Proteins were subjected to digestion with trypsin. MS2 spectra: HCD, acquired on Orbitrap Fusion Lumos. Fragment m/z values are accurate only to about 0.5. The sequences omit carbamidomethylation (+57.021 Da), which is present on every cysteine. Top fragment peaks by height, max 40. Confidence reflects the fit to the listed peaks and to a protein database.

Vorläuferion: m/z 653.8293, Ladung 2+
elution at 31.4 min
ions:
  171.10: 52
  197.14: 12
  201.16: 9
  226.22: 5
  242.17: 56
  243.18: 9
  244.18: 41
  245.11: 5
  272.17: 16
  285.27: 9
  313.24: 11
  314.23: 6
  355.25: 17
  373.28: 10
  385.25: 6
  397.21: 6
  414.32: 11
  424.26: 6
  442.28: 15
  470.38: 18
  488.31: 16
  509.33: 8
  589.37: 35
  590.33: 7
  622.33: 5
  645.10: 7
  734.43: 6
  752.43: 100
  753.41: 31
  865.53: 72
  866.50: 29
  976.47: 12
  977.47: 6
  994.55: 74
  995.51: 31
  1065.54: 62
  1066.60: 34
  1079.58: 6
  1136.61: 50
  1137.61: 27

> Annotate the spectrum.
244.18 y_2 +PK | 373.28 y_3 +E | 488.31 y_4 +D | 589.37 y_5 +T | 752.43 y_6 +Y | 865.53 y_7 +I | 994.55 y_8 +E | 1065.54 y_9 +A | 1136.61 y_10 +A | 171.10 b_2 +GL | 242.17 b_3 +A | 313.24 b_4 +A | 442.28 b_5 +E | 226.22 y_2-H2O | 355.25 y_3-H2O | 470.38 y_4-H2O | 734.43 y_6-H2O | 976.47 y_8-H2O | 424.26 b_5-H2O | 285.27 a_4 | 414.32 a_5 | 645.10 prec-H2O²⁺ | 590.33 y_5 iso1 | 753.41 y_6 iso1 | 866.50 y_7 iso1 | 995.51 y_8 iso1 | 1066.60 y_9 iso1 | 1137.61 y_10 iso1

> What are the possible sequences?
GLAAEIYTDEPK
ID confidence: 0.99
Alternative assignments: -